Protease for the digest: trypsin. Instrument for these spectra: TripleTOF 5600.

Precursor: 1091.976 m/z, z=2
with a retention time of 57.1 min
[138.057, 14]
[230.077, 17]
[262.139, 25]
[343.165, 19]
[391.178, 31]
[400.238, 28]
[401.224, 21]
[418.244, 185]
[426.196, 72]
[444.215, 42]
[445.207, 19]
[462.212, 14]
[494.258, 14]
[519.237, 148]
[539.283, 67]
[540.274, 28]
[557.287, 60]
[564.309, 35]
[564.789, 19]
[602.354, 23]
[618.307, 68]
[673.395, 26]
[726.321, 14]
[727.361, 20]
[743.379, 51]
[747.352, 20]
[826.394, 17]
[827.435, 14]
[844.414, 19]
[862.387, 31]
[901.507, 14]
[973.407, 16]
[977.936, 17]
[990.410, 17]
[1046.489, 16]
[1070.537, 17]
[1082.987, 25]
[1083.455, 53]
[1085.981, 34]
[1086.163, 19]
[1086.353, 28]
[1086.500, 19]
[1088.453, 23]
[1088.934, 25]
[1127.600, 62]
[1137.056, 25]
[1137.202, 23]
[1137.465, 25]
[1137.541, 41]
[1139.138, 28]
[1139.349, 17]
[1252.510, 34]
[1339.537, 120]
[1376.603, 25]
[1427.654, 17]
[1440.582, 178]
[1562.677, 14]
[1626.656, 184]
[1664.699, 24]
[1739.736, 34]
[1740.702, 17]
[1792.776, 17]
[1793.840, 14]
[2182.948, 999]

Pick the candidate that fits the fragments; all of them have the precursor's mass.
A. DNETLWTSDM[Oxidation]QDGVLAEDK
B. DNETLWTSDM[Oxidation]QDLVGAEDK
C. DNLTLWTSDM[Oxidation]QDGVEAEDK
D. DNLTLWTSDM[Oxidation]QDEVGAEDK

D, sequence DNLTLWTSDM[Oxidation]QDEVGAEDK. In terms of matched b and y ions, the counts are 6 for A, 9 for B, 19 for C and 22 for D.

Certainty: 0.99
Assignments: b2 230.077, y2 262.139, b3 343.165, y3 391.178, b4-18 426.196, b4 444.215, y4 462.212, y5 519.237, b5-18 539.283, b5-17 540.274, b5 557.287, y6 618.307, b6 743.379, y7 747.352, b7-18 826.394, b7 844.414, y8 862.387, y9-17 973.407, b9 1046.489, parent-18^2 1082.987, parent-17^2 1083.455, y10 1137.465, y11 1252.510, y12 1339.537, y13 1440.582, y14 1626.656, b14 1664.699, y15 1739.736, b16 1792.776, parent 2182.948